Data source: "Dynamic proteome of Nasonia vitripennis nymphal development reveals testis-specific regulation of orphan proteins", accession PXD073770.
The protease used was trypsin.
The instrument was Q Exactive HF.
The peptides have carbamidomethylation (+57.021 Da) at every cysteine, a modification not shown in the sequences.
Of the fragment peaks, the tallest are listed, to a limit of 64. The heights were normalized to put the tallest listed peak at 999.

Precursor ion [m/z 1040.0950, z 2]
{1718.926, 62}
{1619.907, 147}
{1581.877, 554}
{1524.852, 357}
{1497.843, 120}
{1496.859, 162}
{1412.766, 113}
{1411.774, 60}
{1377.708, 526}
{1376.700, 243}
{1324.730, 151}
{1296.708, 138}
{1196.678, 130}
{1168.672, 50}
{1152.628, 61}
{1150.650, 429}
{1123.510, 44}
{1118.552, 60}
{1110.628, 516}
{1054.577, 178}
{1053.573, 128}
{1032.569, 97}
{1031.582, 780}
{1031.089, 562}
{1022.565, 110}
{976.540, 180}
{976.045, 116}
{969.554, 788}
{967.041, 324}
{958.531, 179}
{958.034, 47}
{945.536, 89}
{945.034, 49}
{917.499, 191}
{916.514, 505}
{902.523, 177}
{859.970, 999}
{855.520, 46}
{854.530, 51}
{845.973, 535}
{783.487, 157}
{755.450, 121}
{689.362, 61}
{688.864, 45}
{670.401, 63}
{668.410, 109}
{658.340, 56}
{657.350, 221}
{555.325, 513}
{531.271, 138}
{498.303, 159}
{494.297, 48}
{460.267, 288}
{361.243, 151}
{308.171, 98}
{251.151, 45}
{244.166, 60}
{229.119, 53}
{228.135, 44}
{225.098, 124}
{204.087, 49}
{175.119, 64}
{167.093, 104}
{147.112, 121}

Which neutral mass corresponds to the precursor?
Take the m/z, subtract 1.00728, multiply what remains by 2, and you get 2078.175 Da.

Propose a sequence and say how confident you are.
RFGVPIIADGGIQSIGHITK
Confidence: 90%

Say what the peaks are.
147.112 -> y1; 228.135 -> int GGI; 251.151 -> int HI; 308.171 -> int IGH; 361.243 -> y3; 460.267 -> b4; 498.303 -> y4; 555.325 -> y5; 668.410 -> y6; 670.401 -> b6; 755.450 -> y7; 783.487 -> b7; 854.530 -> b8; 859.970 -> b17²⁺; 916.514 -> b18²⁺; 958.034 -> b19-H2O²⁺; 958.531 -> b19-NH3²⁺; 967.041 -> b19²⁺; 969.554 -> b9; 1031.089 -> prec-H2O²⁺; 1031.582 -> prec-NH3²⁺; 1110.628 -> y11; 1196.678 -> b12; 1296.708 -> y13; 1324.730 -> b13; 1411.774 -> b14; 1496.859 -> a15; 1524.852 -> b15; 1581.877 -> b16; 1619.907 -> y16; 1718.926 -> b17